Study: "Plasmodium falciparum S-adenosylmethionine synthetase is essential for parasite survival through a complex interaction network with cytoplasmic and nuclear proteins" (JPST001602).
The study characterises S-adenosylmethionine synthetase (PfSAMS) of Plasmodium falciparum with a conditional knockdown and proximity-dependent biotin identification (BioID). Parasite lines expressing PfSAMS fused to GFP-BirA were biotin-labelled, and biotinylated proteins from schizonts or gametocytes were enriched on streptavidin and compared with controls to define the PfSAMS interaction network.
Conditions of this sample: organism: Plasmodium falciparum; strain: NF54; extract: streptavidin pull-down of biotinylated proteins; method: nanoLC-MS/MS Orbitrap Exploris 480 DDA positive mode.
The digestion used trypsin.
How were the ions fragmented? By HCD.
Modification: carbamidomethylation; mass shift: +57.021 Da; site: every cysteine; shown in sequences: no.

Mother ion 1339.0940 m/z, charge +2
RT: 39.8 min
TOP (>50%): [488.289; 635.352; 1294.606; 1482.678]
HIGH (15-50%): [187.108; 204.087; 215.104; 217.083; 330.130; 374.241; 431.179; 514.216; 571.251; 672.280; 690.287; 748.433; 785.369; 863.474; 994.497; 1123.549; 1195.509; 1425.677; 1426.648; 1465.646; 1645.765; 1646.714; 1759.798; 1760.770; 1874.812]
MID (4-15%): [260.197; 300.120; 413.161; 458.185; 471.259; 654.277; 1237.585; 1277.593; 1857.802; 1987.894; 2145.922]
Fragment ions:
260.197: y2+ +LK
374.241: y3+ +N
488.289: y4+ +N
635.352: y5+ +F
748.433: y6+ +I
863.474: y7+ +D
994.497: y8+ +M
1123.549: y9+ +E
1237.585: y10+ +N
1294.606: y11+ +G
1425.677: y12+ +M
1482.678: y13+ +G
1645.765: y14+ +Y
1759.798: y15+ +N
1874.812: y16+ +D
1987.894: y17+ +L
2145.922: y19+ +GT
215.104: b2+ +DV
330.130: b3+ +D
431.179: b4+ +T
690.287: b7+ +TGT
1195.509: b11+
471.259: y4-NH3+
1277.593: y11-NH3+
1465.646: y13-NH3+
1857.802: y16-NH3+
413.161: b4-H2O+
514.216: b5-H2O+
672.280: b7-H2O+
785.369: b8-H2O+
187.108: a2+
217.083: internal DT
Suggested sequence: DVDTTGTLDNYGMGNEMDIFNNLK - 0.99
Modifications: none
Molecular formula: C112H173N29O43S2
Mass error: +1.9 ppm
Matched intensity: 85%
Bonds covered: 20 of 23
Neutral mass: 2676.173 Da